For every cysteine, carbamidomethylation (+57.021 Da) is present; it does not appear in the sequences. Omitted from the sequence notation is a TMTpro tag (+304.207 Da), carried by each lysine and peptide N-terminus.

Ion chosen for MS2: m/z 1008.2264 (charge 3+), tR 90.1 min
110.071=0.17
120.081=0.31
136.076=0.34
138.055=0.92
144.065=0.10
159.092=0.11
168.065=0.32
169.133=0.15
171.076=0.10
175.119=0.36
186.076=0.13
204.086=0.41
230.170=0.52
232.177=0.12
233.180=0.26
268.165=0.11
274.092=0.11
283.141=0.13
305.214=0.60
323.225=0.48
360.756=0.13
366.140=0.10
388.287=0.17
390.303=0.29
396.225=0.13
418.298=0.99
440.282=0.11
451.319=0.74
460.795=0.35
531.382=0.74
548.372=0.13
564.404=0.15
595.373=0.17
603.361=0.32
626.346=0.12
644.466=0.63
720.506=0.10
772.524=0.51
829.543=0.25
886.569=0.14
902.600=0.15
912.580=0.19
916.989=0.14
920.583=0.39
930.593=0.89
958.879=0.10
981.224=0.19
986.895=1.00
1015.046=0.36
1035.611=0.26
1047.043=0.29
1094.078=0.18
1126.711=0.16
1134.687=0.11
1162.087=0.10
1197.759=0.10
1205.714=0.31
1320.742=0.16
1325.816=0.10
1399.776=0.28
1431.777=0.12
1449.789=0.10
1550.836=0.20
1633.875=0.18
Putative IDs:
  ILLQGTPVAQM[Oxidation]TEDAVDAERLK: 99%
PTMs: oxidation on M11 | Molecular formula: C119[13C]14H226N30[15N]4O42S | Monoisotopic mass: 3021.6666 Da | Precursor mass error: -3.0 ppm | Explained intensity: 62% | Bonds covered: 19 of 21 | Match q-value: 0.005 | From protein: Complement C3 (C3, P01024) | Species: Homo sapiens | Precursor neutral mass: 3021.657 Da | Order taken from the database: P7-V8, A18-E19
Interpreted peaks: 986.895 = prec-CH4SO^3+ | 418.298 = b1 | 930.593 = b6 | 531.382 = b2 | 451.319 = y1 | 644.466 = b3 | 305.214 = intact tag | 772.524 = b4 | 920.583 = y5 | 1015.046 = y16-CH4SO^2+ | 460.795 = y5^2+ | 603.361 = y8^2+ | 1205.714 = y8 | 1047.043 = y16^2+ | 390.303 = a1 | 1035.611 = y6 | 829.543 = b5 | 1550.836 = y11 | 912.580 = b6-H2O | 1633.875 = y12-CH4SO | 1126.711 = b8 | 1320.742 = y9 | 564.404 = y2 | 902.600 = a6 | 360.756 = y3^2+ | 396.225 = PVAQ internal | 1431.777 = y10-H2O | 268.165 = PVA internal | 1134.687 = y7 | 1449.789 = y10 | 1197.759 = b9 | 720.506 = y3 | 1325.816 = b10

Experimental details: This one is from Homo sapiens. Digest: trypsin. For these measurements the instrument was Orbitrap Exploris 480 and fragmentation was done by HCD.